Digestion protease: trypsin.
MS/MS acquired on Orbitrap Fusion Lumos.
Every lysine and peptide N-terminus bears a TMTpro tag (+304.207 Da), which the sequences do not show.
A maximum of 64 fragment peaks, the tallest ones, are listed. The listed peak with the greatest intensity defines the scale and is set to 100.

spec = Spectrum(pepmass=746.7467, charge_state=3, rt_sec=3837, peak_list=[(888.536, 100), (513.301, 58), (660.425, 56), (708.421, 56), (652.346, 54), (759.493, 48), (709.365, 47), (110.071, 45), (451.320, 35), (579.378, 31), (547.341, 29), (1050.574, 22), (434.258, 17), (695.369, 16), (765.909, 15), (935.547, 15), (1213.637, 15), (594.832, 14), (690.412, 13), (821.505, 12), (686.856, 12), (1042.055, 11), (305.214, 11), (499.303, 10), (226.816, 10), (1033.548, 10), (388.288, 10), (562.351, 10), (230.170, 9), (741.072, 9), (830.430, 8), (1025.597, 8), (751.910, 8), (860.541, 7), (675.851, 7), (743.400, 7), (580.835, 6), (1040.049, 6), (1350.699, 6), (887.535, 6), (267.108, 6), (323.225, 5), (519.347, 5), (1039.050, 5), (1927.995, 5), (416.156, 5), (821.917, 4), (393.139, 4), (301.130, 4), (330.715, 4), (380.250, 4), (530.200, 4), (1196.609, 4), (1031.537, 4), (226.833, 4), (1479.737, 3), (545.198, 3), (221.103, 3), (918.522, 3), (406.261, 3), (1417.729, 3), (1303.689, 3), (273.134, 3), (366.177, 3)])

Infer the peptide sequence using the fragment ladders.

Neutral mass 2237.218 Da (precursor m/z 746.7467, 3+).

y ions in order from the C-terminus, measured from water plus a proton (19.018):
y1 451.320: +432.302 = K(+304.21)
y2 579.378: +128.058 = Q
y3 708.421: +129.043 = E
y4 821.505: +113.084 = L/I
y5 935.547: +114.042 = N
y6 1050.574: +115.027 = D
y7 1213.637: +163.063 = Y
y8 1350.699: +137.062 = H
y9 1479.737: +129.038 = E
Mass difference, last y ion to MH+: 758.49 = an unassigned stretch

b-ion series, N-terminus onward, starting at 1.007 (a proton):
b1 434.258: +433.251 = E with the terminal +304.21
b2 547.341: +113.083 = L/I
b3 660.425: +113.084 = L/I
b4 759.493: +99.068 = V
b5 888.536: +129.043 = E
b6 1025.597: +137.061 = H
b8 1303.689: +278.092 = possibly D + Y, or F + M, or M + M(+15.99) (order not shown)
b9 1417.729: +114.040 = N

So the match is EILVEHYDNIEQK, and its mass works out to 2237.219 Da. The mass differences alone cannot distinguish L from I.

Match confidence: 99%
Fragment assignments:
* 451.320 = y1
* 579.378 = y2
* 708.421 = y3
* 821.505 = y4
* 935.547 = y5
* 1050.574 = y6
* 1213.637 = y7
* 1350.699 = y8
* 675.851 = y8^2+
* 1479.737 = y9
* 434.258 = b1
* 547.341 = b2
* 660.425 = b3
* 759.493 = b4
* 888.536 = b5
* 1025.597 = b6
* 513.301 = b6^2+
* 594.832 = b7^2+
* 1303.689 = b8
* 652.346 = b8^2+
* 1417.729 = b9
* 709.365 = b9^2+
* 765.909 = b10^2+
* 830.430 = b11^2+
* 562.351 = y2-NH3
* 690.412 = y3-H2O
* 918.522 = y5-NH3
* 1033.548 = y6-NH3
* 1196.609 = y7-NH3
* 821.917 = b11-NH3^2+
* 406.261 = a1
* 519.347 = a2
* 860.541 = a5
* 741.072 = p-NH3^3+
* 267.108 = int EH
* 273.134 = int HY-CO
* 301.130 = int HY
* 366.177 = int VEH
* 393.139 = int YDN
* 416.156 = int HYD
* 530.200 = int HYDN
* 545.198 = int EHYD
* 110.071 = imm. H
* 305.214 = whole tag